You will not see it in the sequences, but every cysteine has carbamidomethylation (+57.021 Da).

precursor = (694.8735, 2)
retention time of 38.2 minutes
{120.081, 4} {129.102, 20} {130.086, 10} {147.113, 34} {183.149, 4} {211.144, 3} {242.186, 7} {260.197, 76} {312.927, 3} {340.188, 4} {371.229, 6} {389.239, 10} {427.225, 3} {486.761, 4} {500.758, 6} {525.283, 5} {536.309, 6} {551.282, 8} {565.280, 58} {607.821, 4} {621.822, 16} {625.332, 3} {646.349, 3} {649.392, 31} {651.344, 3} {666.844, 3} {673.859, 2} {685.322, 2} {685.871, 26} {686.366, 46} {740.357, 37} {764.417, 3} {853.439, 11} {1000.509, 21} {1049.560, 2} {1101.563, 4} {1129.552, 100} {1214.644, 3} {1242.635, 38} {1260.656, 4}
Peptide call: PLEREDLFELK
Chance of being right: 0.99
Could also be: n/a
Modifications: none; Molecular formula: C63H101N15O20; Theoretical neutral mass: 1387.7347 Da; Error: -1.6 ppm; Intensity explained: 95%
Matched peaks: 120.081 is immonium F, 129.102 is y_1-H2O, 130.086 is y_1-NH3, 147.113 is y_1, 183.149 is a_2, 211.144 is b_2, 242.186 is y_2-H2O, 260.197 is y_2, 340.188 is b_3, 371.229 is y_3-H2O, 389.239 is y_3, 427.225 is b_7(2+), 500.758 is b_8(2+), 525.283 is y_8(2+), 536.309 is y_4, 565.280 is b_9(2+), 621.822 is b_10(2+), 625.332 is b_5, 646.349 is y_10(2+), 649.392 is y_5, 685.871 is prec-H2O(2+), 686.366 is prec-NH3(2+), 740.357 is b_6, 764.417 is y_6, 853.439 is b_7, 1000.509 is b_8, 1049.560 is y_8, 1101.563 is a_9, 1129.552 is b_9, 1214.644 is a_10, 1242.635 is b_10

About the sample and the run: Sample details: run type: standard. Fragmentation technique: HCD. The peptides are synthetic standards.